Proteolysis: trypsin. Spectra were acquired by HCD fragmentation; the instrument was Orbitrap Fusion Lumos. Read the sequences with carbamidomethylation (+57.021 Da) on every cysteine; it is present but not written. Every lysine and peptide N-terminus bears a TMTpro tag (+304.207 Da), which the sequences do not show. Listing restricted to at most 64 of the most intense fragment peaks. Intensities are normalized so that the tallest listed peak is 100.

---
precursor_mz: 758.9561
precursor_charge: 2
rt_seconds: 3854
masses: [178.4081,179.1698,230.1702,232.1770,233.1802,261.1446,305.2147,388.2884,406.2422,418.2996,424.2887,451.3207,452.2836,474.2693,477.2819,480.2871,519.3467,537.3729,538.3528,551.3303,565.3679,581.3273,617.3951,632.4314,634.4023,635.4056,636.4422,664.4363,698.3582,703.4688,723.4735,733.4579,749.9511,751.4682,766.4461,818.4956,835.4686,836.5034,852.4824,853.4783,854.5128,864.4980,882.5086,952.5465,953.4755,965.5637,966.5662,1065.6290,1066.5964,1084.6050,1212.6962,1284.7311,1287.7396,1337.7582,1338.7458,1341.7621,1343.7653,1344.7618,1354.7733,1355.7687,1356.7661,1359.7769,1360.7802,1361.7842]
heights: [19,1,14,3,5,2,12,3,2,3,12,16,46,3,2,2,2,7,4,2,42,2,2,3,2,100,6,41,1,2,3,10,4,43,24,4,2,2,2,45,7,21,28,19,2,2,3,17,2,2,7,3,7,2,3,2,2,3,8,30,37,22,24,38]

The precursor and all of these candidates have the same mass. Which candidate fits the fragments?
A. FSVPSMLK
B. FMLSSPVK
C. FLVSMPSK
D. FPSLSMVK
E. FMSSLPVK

Select C (FLVSMPSK). Tally of matched b and y ions: 4 for A, 4 for B, 13 for C, 4 for D and 5 for E.

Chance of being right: 0.99
Peak identities: 635.4056 -> y3 | 452.2836 -> b1 | 853.4783 -> y5 | 751.4682 -> b4 | 565.3679 -> b2 | 664.4363 -> b3 | 882.5086 -> b5 | 766.4461 -> y4 | 864.4980 -> b5-H2O | 952.5465 -> y6 | 1065.6290 -> y7 | 451.3207 -> y1 | 424.2887 -> a1 | 305.2147 -> intact tag | 733.4579 -> b4-H2O | 854.5128 -> a5 | 537.3729 -> a2 | 636.4422 -> a3 | 538.3528 -> y2 | 749.9511 -> prec-H2O²⁺ | 723.4735 -> a4 | 1066.5964 -> b7 | 617.3951 -> y3-H2O | 835.4686 -> y5-H2O